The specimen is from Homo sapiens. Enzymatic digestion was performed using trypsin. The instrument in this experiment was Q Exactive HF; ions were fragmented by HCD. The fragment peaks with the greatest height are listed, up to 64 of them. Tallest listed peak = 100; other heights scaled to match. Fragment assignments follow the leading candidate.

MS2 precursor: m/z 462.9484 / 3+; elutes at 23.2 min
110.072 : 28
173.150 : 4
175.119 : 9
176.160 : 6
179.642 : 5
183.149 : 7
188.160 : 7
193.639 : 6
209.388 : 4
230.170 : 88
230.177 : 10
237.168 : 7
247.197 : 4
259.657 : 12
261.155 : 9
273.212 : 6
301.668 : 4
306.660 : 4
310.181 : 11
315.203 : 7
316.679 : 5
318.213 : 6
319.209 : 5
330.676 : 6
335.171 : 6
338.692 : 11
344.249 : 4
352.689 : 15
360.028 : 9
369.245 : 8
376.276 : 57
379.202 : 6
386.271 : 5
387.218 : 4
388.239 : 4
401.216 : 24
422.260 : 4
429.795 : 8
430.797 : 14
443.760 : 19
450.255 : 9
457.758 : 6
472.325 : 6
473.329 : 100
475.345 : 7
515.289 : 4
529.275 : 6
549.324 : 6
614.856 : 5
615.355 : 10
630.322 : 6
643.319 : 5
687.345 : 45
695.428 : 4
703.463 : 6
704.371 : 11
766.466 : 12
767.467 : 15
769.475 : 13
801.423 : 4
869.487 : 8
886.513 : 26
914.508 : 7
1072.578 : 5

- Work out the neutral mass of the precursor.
  1385.823 Da, obtained as 3 × (m/z − 1.00728).

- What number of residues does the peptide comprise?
  8 residues long.

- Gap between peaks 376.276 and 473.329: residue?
  The spacing comes out at 97.053. That corresponds to proline (P), residue mass 97.053.

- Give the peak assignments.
  376.276 is y1 +K[TMT6plex]; 473.329 is y2 +P; 237.168 is y2²⁺; 386.271 is b1 +[TMT6plex]-R; 193.639 is b1²⁺; 704.371 is b4 +C[Carbamidomethyl]TG; 352.689 is b4²⁺; 801.423 is b5 +P; 401.216 is b5²⁺; 914.508 is b6 +L; 457.758 is b6²⁺; 529.275 is b2-NH3; 630.322 is b3-NH3; 687.345 is b4-NH3; 886.513 is a6; 230.170 is whole tag

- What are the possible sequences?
  [TMT6plex]-RC[Carbamidomethyl]TGPLPK[TMT6plex], 99%

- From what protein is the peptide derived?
  Sorting nexin-9 (SNX9, Q9Y5X1), residues 426 to 433.